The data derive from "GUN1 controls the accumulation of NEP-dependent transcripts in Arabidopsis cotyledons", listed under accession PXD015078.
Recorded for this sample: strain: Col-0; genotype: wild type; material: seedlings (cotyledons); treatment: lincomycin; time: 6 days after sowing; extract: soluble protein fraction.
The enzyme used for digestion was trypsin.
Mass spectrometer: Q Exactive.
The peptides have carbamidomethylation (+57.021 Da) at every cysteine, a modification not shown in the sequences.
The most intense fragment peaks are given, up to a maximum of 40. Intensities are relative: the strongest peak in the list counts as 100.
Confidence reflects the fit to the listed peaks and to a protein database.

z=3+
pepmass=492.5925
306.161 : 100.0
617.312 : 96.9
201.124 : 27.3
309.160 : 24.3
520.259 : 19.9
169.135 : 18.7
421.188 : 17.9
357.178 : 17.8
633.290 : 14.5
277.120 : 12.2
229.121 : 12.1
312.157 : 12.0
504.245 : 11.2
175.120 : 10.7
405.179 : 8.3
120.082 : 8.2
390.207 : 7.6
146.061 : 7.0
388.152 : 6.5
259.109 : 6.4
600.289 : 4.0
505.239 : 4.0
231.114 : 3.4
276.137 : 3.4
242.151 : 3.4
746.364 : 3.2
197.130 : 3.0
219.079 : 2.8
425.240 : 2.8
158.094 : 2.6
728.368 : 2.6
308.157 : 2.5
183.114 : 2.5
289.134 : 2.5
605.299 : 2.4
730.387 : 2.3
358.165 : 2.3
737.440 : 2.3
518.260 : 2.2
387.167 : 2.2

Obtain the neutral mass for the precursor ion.
1474.756 Da; that is (m/z − 1.00728) times 3.

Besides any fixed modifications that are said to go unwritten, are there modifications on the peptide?
Nope.

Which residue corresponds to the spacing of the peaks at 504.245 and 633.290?
The observed gap, 129.045, agrees with the residue mass of glutamate (E), 129.043.

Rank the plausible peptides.
1. DLQFELIPVDMR (confidence 99%)

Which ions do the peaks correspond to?
175.120  y1
306.161  y2
421.188  y3
520.259  y4
617.312  y5
309.160  y5^2
730.387  y6
229.121  b2
357.178  b3
504.245  b4
633.290  b5
746.364  b6
158.094  y1-NH3
289.134  y2-NH3
600.289  y5-NH3
728.368  b6-H2O
201.124  a2
605.299  a5
169.135  int(PV-CO)
197.130  int(PV)
242.151  int(LQ)
259.109  int(FE-H2O)
276.137  int(QF)
277.120  int(FE)
312.157  int(PVD)
387.167  int(QFE-H2O)
390.207  int(FEL)
405.179  int(QFE)
425.240  int(IPVD)
518.260  int(LQFE)
120.082  imm. F

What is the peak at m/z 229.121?
The peak at m/z 229.121 belongs to b2, i.e. the first 2 residues (DL), charge 1+.

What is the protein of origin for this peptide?
Glutathione S-transferase F8, chloroplastic (GSTF8, Q96266), residues 74 to 85 (not unique: other genes encoding it, 4).